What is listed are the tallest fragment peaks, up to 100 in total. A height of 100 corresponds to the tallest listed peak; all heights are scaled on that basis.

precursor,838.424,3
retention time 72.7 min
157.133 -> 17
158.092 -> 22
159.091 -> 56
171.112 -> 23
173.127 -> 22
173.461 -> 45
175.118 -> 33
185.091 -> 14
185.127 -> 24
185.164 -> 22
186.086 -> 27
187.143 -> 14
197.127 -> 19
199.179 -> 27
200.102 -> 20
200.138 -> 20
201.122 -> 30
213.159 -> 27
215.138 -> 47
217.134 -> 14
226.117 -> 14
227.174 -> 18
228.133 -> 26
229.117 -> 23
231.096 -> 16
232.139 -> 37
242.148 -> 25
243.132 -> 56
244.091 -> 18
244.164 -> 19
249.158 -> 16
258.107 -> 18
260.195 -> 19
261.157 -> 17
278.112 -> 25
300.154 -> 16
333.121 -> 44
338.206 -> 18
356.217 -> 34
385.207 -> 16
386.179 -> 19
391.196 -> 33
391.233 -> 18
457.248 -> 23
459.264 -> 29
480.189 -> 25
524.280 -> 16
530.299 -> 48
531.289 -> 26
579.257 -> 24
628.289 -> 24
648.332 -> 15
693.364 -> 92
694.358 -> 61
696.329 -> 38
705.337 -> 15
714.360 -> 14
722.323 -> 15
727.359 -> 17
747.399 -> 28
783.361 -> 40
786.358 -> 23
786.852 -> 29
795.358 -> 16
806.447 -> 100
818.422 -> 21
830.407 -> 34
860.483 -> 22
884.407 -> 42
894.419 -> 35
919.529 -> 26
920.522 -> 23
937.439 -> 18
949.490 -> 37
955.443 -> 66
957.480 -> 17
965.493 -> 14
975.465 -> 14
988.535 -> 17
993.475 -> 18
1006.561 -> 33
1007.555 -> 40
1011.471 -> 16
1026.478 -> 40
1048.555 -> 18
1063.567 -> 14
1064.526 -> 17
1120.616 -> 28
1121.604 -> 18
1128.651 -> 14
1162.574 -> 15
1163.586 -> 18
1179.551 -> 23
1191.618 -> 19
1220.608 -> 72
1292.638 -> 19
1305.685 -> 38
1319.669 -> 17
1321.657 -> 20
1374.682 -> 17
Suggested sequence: KQEYVVIQAAEDLAATSGDSVYR
Assignment confidence: 99%
Modified residues: none | Formula: C109H173N29O39 | Neutral mass: 2512.250 Da
Ion assignments: 158.09 is y1-NH3, 175.12 is y1, 185.09 is b3-NH3²⁺, 524.28 is y4, 648.33 is b5, 696.33 is y6, 747.40 is b6, 783.36 is y7, 860.48 is b7, 884.41 is y8, 937.44 is y9-H2O, 955.44 is y9, 988.54 is b8, 1026.48 is y10, 1064.53 is y20²⁺, 1374.68 is b12

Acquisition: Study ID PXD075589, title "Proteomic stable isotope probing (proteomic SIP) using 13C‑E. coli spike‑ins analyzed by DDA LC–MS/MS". Sample details: organism: mouse gut microbiome with Escherichia coli spike-in; material: feces peptides spiked with E. coli peptides; treatment: 13C-labeled E. coli peptide spike-in; dose: 50 atom% 13C. Protease: trypsin. The spectra come from Orbitrap Fusion, and fragmentation was by HCD.